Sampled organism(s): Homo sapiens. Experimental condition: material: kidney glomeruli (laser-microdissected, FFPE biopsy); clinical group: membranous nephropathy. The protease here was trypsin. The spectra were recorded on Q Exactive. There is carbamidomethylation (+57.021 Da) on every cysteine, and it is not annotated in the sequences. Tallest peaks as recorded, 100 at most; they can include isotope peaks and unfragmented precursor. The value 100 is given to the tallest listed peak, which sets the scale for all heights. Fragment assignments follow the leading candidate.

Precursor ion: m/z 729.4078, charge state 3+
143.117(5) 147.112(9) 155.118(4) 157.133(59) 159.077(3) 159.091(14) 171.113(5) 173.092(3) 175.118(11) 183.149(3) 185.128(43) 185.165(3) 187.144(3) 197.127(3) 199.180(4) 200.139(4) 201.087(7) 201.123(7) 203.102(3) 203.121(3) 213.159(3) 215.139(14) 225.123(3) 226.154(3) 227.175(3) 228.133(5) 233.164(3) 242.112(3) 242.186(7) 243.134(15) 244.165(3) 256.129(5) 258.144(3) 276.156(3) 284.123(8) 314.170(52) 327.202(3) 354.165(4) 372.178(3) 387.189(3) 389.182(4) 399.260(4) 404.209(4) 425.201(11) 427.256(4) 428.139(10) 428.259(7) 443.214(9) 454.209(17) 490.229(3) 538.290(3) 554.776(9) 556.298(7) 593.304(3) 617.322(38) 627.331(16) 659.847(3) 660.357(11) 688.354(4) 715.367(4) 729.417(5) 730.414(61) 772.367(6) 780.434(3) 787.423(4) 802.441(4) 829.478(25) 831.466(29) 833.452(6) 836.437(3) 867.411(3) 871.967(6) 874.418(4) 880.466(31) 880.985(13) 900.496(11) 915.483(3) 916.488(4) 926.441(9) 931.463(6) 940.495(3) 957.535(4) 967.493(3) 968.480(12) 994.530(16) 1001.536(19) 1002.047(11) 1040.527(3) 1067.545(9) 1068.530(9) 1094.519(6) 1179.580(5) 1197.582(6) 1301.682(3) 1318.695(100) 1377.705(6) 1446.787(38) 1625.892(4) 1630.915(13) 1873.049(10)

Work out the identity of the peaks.
147.11 (y1 +K) | 276.16 (y2 +E) | 404.21 (y3 +Q) | 617.32 (y5 +NV) | 829.48 (y7 +VL) | 957.54 (y8 +Q) | 1318.70 (y11 +PTY) | 659.85 (y11(2+)) | 1446.79 (y12 +K) | 780.43 (y13(2+) +I) | 1630.92 (y14 +A) | 880.47 (y15(2+) +E) | 1873.05 (y16 +L) | 1001.54 (y17(2+) +E) | 185.13 (b2 +AI) | 314.17 (b3 +E) | 427.26 (b4 +L) | 556.30 (b5 +E) | 627.33 (b6 +A) | 258.14 (y2-H2O) | 387.19 (y3-NH3) | 940.50 (y8-NH3) | 1301.68 (y11-NH3) | 871.97 (y15-NH3(2+)) | 538.29 (b5-H2O) | 833.45 (b15-H2O(2+)) | 157.13 (a2) | 399.26 (a4) | 173.09 (internal EA-CO) | 185.17 (internal VL-CO) | 200.14 (internal QV-CO) | 201.09 (internal EA) | 213.16 (internal VL) | 215.14 (internal IE-CO) | 225.12 (internal IE-H2O) | 226.15 (internal KP) | 228.13 (internal QV) | 242.19 (internal IK) | 243.13 (internal IE) | 327.20 (internal KPT) | 354.17 (internal ELE-H2O) | 372.18 (internal ELE) | 443.21 (internal ELEA) | 490.23 (internal PTYQ)

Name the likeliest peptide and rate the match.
{"AIELEAIKPTYQVLNVQEK": "99%"}

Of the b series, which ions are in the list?
b2, b3, b4, b5 and b6.

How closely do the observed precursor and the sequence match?
Calc. m/z 729.4071, error +1.0 ppm.

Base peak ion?
Peak m/z 1318.695 -> y11: the last 11 residues (PTYQVLNVQEK), charge 1+.

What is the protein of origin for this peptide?
Nostrin (NOSTRIN, Q8IVI9), residues 92 to 110.